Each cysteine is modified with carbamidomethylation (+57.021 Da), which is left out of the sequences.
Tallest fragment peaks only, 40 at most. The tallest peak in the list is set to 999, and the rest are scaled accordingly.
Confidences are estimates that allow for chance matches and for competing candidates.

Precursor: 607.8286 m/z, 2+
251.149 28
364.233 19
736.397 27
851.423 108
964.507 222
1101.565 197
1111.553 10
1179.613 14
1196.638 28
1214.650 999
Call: IHLDEK(hib)AFR 0.80
Observed mass: 1213.643 Da
Matched peaks:
m/z 251.149: b(2)
m/z 364.233: b(3)
m/z 736.397: y(5)
m/z 851.423: y(6)
m/z 964.507: y(7)
m/z 1101.565: y(8)
m/z 1214.650: prec

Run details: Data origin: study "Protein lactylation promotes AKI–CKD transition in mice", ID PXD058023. The material is from Mus musculus. Recorded for this sample: material: kidney. The digestion used trypsin. Spectra were acquired on timsTOF Pro. Where isotope peaks gave a fragment's charge, it was converted to its singly charged m/z.